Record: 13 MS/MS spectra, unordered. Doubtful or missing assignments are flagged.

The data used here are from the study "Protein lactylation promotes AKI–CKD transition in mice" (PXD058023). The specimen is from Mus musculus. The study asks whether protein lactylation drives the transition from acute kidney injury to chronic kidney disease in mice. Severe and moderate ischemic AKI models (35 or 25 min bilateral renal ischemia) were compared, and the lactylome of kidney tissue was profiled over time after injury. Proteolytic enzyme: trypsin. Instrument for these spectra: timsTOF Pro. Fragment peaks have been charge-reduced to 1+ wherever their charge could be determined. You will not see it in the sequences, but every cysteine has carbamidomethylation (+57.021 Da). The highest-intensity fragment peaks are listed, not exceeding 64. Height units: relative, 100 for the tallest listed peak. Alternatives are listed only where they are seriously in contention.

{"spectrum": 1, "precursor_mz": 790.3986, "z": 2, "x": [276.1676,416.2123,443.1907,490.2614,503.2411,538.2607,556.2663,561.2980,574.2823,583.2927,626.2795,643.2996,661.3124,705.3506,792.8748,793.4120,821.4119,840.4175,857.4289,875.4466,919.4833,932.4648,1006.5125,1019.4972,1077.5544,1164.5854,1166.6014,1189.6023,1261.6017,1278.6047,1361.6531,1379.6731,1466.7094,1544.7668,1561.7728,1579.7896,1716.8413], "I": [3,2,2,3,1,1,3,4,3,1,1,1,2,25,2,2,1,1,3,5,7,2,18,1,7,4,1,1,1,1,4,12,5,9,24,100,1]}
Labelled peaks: {"parent": 1579.7896, "y7": 705.3506, "y9": 1006.5125, "y13": 1379.6731, "y8": 919.4833, "y10": 1077.5544, "b8": 875.4466, "y14": 1466.7094, "y11": 1164.5854, "y5": 561.2980, "y13-H2O": 1361.6531, "b6": 574.2823, "b6-H2O": 556.2663, "y2": 276.1676, "b8-H2O": 857.4289, "y4": 490.2614, "b7": 661.3124, "b4": 416.2123, "b9": 932.4648, "b7-H2O": 643.2996, "b12": 1189.6023, "y12-NH3": 1261.6017, "b5": 503.2411, "b10": 1019.4972}
Leading candidate: LSTNSASK(hib)GSAVDTR
Est. probability: 0.90
Mods: hydroxyisobutyrylation on K8
Chemical formula: C63H110N20O27
Mass error: -1.4 ppm
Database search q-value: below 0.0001

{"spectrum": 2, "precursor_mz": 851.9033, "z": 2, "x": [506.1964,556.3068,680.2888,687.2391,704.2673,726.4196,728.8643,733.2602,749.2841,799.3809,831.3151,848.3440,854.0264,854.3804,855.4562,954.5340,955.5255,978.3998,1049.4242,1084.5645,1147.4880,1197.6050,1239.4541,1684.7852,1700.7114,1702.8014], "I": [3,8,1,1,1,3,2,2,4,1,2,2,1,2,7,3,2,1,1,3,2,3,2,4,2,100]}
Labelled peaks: {"parent": 1702.8014, "y4": 556.3068, "y7": 855.4562, "b7": 749.2841, "y10": 1197.6050, "y6": 726.4196, "y8": 954.5340, "b5": 506.1964, "b11": 1147.4880, "b8-NH3": 831.3151, "b8": 848.3440, "y13++": 728.8643, "b14++": 799.3809}
Leading candidate: MDSTANEVEAVK(hib)VHS
Est. probability: 0.90
Mods: hydroxyisobutyrylation on K12
Chemical formula: C70H115N19O28S
Mass error: +2.4 ppm
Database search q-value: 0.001
Termini: one end was not made by the enzyme

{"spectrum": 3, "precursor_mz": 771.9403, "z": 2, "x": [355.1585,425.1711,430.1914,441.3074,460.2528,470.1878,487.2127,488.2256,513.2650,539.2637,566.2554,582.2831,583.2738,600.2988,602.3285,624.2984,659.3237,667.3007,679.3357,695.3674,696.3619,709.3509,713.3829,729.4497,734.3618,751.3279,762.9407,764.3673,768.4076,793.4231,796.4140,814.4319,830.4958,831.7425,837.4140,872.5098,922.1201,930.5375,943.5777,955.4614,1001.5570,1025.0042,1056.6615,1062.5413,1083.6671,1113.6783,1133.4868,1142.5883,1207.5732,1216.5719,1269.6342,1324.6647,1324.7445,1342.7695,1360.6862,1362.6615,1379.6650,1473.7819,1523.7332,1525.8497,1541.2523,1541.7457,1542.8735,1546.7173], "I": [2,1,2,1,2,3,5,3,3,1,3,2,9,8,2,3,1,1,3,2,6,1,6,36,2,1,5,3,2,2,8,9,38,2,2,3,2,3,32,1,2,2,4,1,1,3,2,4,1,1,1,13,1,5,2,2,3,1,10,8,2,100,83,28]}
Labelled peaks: {"parent": 1542.8735, "y7": 830.4958, "y6": 729.4497, "y8": 943.5777, "b6-NH3": 583.2738, "b8": 814.4319, "b8-H2O": 796.4140, "b6": 600.2988, "b7": 713.3829, "b7-NH3": 696.3619, "parent-H2O++": 762.9407, "y12": 1342.7695, "b5": 487.2127, "y9": 1056.6615, "b5-NH3": 470.1878, "y10": 1113.6783, "b4": 430.1914, "b7-H2O": 695.3674, "b6-H2O": 582.2831, "y12-H2O": 1324.7445}
Leading candidate: SIDNGLLTPTLK(lac)AK
Est. probability: 0.35
Competing matches: SIDNGLLTPTLKAK(lac) (confidence 0.05)
The site of the modification is ambiguous.

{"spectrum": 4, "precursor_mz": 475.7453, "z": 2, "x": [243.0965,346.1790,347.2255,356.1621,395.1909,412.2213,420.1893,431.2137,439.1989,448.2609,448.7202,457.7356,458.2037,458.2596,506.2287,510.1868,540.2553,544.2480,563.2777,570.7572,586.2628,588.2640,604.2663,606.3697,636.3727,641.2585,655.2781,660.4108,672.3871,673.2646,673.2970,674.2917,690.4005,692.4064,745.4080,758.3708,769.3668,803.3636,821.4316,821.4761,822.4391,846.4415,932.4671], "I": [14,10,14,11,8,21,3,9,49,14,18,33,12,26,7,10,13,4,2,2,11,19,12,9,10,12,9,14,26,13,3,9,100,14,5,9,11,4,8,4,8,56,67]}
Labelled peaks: {"y5": 690.4005, "y4-H2O": 458.2596, "y5-H2O": 672.3871, "y3": 347.2255, "b3-NH3": 458.2037, "b4": 604.2663, "b4-H2O": 586.2628, "int K(hib)ES": 431.2137, "y6": 821.4316, "b5-H2O": 673.2970}
Leading candidate: EMK(hib)ESIK
Est. probability: 0.85
Mods: hydroxyisobutyrylation on K3
Chemical formula: C40H71N9O15S
Mass error: -3.1 ppm
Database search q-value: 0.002

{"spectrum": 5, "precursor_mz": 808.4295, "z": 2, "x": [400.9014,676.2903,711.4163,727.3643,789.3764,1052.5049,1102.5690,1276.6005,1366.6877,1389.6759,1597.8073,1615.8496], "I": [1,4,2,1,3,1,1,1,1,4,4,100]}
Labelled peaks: {"parent": 1615.8496, "y10": 1389.6759, "b6": 711.4163, "y9": 1276.6005, "y7": 1052.5049}
Leading candidate: ILLSHFNWDK(hib)EK
Est. probability: 0.35

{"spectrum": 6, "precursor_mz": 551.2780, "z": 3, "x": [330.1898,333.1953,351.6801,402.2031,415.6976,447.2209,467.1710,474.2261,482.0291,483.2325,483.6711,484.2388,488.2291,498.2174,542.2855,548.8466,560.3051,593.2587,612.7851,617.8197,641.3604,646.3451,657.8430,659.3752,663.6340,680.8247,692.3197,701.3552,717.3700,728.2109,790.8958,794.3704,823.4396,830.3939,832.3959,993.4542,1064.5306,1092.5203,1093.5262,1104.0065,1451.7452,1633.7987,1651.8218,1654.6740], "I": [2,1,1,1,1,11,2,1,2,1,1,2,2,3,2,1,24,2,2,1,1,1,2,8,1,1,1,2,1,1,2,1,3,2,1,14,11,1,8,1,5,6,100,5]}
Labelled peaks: {"parent": 1651.8218, "y5": 560.3051, "b8": 993.4542, "y4": 447.2209, "a9": 1064.5306, "y6": 659.3752, "y12": 1451.7452, "b7": 830.3939, "y13++": 790.8958, "y6++": 330.1898, "b6": 701.3552, "b8-H2O++": 488.2291, "b12-NH3++": 680.8247, "b7++": 415.6976, "y12-H2O++": 717.3700, "b9": 1092.5203}
Leading candidate: AEK(lac)KGDEYVIN(deam)GQK
Est. probability: 0.30

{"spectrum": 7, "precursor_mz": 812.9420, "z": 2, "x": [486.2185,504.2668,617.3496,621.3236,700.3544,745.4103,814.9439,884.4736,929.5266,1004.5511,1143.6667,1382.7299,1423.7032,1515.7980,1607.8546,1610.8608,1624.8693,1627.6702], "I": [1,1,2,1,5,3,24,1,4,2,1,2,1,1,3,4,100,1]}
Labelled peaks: {"parent": 1624.8693, "y7-H2O": 745.4103, "y9": 1004.5511, "b4": 621.3236}
Leading candidate: DKYK(hib)QIFLGGVDR
Est. probability: 0.25
Competing matches: DK(hib)YKQIFLGGVDR (confidence 0.10)
The site of the modification is ambiguous.

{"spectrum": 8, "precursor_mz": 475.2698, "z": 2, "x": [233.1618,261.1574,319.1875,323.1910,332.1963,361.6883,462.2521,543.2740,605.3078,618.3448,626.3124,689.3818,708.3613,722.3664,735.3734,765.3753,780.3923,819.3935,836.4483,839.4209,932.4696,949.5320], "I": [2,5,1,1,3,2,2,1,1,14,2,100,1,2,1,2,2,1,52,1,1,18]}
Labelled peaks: {"y5": 689.3818, "y6": 836.4483, "parent": 949.5320, "y4": 618.3448, "b2": 261.1574, "b3": 332.1963, "a2": 233.1618, "int AQEK(hib)": 543.2740}
Leading candidate: IFAQEK(hib)K
Est. probability: 0.65
Competing matches: IFAQEKK(hib) (confidence 0.25)
The site of the modification is ambiguous.

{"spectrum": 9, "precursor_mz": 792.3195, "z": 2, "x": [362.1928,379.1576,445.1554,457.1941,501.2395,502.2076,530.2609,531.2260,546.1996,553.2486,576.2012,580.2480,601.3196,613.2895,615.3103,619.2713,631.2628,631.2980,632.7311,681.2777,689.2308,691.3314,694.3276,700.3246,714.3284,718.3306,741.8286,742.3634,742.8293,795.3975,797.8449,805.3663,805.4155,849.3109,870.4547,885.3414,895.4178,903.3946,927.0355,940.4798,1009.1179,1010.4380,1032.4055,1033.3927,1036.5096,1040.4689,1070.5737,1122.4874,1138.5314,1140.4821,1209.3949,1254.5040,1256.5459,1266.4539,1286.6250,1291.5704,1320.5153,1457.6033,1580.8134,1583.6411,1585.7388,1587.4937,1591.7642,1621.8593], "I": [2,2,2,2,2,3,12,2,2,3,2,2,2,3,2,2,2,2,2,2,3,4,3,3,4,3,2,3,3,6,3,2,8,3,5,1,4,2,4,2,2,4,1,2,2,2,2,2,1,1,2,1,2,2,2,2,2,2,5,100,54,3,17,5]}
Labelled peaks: {"y6": 895.4178, "y7": 1010.4380, "b6": 689.2308, "y5": 681.2777, "b4": 445.1554, "b7-H2O": 885.3414, "y9": 1254.5040, "b8": 1032.4055}
Leading candidate: AEEDEDK(hib)EDDFR
Est. probability: 0.40

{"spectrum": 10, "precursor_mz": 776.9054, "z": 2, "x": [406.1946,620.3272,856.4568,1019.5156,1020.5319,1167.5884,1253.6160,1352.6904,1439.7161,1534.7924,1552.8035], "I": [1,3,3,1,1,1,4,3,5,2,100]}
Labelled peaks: {"parent": 1552.8035, "y12": 1439.7161, "y10": 1253.6160, "y7": 856.4568, "y5": 620.3272, "y11": 1352.6904, "y4": 406.1946, "y8": 1019.5156}
Leading candidate: ISVSFYHVK(hib)SN(deam)GK
Est. probability: 0.30

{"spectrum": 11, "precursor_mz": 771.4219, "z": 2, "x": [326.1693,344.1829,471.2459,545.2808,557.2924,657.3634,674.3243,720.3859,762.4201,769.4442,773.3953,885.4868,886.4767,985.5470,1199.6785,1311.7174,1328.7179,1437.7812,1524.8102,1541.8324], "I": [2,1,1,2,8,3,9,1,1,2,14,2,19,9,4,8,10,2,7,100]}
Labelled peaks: {"parent": 1541.8324, "y7": 886.4767, "y6": 773.3953, "y10": 1328.7179, "y5": 674.3243, "y8": 985.5470, "b4": 557.2924, "y9": 1199.6785, "y4": 545.2808, "b6": 769.4442, "int EK(hib)-H2O": 326.1693, "parent-H2O++": 762.4201, "int EK(hib)": 344.1829}
Leading candidate: NVEK(hib)VLVEFNHK
Est. probability: 0.90
Mods: hydroxyisobutyrylation on K4
Chemical formula: C70H112N18O21
Mass error: +2.8 ppm
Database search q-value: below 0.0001

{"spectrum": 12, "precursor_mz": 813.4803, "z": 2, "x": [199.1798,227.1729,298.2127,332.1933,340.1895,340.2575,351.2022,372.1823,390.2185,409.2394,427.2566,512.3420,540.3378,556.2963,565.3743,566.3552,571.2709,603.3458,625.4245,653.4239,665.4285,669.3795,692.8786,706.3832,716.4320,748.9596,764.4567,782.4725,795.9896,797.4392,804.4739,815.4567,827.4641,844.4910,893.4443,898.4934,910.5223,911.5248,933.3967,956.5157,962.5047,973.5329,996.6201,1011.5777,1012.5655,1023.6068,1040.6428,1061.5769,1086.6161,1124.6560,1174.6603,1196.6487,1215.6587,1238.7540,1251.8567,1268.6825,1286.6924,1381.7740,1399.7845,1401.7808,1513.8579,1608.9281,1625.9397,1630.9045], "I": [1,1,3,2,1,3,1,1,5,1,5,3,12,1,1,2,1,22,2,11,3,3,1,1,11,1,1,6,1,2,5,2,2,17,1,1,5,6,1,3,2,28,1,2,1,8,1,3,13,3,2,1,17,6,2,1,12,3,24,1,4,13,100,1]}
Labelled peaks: {"parent": 1625.9397, "y8": 973.5329, "y12": 1399.7845, "y5": 603.3458, "y7": 844.4910, "y10": 1215.6587, "y9": 1086.6161, "y11": 1286.6924, "b5": 540.3378, "b6": 653.4239, "y6": 716.4320, "b9": 1023.6068, "b7": 782.4725, "parent-H2O++": 804.4739, "b8": 910.5223, "int LLAE": 427.2566, "a5": 512.3420, "y12-H2O": 1381.7740, "b3": 340.2575, "int LLA": 298.2127, "y8-NH3": 956.5157, "y7-NH3": 827.4641, "y3": 332.1933, "a6": 625.4245, "y4-NH3": 372.1823, "a2": 199.1798, "y11-H2O": 1268.6825, "b7-H2O": 764.4567, "b2": 227.1729}
Leading candidate: ILLAELEQLK(hib)GQGK
Est. probability: 0.90
Mods: hydroxyisobutyrylation on K10
Chemical formula: C73H128N18O23
Mass error: +3.7 ppm
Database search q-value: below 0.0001

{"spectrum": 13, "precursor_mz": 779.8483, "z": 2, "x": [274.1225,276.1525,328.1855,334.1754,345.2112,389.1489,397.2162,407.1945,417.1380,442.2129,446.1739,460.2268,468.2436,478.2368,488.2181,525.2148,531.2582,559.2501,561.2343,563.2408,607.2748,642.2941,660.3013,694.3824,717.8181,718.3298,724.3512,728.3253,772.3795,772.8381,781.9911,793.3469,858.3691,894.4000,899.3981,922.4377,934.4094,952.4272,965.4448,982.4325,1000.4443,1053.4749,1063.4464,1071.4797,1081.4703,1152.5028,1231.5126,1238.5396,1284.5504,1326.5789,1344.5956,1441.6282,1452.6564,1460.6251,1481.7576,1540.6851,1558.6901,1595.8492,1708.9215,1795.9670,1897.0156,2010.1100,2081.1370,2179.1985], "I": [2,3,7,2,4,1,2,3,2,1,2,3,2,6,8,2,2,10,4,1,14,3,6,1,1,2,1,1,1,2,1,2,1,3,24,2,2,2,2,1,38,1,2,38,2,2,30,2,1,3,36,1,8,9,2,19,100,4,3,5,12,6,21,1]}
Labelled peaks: no ion series assigned
Leading candidate: not identified